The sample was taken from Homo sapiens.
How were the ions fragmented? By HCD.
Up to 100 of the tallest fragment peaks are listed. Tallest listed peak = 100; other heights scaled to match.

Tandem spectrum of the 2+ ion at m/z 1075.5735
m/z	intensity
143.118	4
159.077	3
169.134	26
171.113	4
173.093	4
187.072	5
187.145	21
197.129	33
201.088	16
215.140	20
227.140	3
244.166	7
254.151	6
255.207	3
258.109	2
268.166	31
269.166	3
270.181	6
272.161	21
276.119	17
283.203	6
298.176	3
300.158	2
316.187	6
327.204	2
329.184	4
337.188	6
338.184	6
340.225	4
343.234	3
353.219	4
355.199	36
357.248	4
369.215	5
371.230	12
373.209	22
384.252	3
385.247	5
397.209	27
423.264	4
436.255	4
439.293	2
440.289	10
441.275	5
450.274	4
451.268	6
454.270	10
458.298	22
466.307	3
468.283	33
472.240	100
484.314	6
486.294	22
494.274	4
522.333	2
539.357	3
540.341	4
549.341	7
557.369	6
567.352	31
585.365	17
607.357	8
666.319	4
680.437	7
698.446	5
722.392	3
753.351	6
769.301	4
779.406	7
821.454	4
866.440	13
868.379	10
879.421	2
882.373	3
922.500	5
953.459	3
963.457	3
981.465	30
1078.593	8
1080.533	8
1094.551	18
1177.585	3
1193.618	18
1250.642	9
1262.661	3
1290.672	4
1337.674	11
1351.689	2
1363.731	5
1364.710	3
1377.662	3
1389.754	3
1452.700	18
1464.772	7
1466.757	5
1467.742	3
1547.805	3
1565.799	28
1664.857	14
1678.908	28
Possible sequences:
  TLTGIVIDSGDGVTHVIPVAEG: 99%
Elemental formula: C94H156N24O33
Precursor mass error: +2.7 ppm
Observed mass: 2149.132 Da
Residues whose order the peaks leave open: T1-L2, G12-V13, V16-I17, P18-V19, A20-G22
Fragment annotation:
mz,ion
276.119,y3
472.240,y5
821.454,y8
922.500,y9
1078.593,y11
1193.618,y12
1250.642,y13
1337.674,y14
1452.700,y15
1664.857,y17
215.140,b2
316.187,b3
373.209,b4
486.294,b5
585.365,b6
698.446,b7
1466.757,b15
1678.908,b17
187.072,y2-H2O
258.109,y3-H2O
197.129,b2-H2O
298.176,b3-H2O
355.199,b4-H2O
468.283,b5-H2O
567.352,b6-H2O
680.437,b7-H2O
1547.805,b16-H2O
187.145,a2
458.298,a5
557.369,a6
143.118,int. GI-CO
159.077,int. TG
171.113,int. GI
173.093,int. AE-CO
201.088,int. AE
254.151,int. LTG-H2O
268.166,int. PVA
270.181,int. GIV
272.161,int. LTG
300.158,int. VAE
338.184,int. VTH
371.230,int. TGIV
385.247,int. LTGI
397.209,int. PVAE
441.275,int. IVID
451.268,int. THVI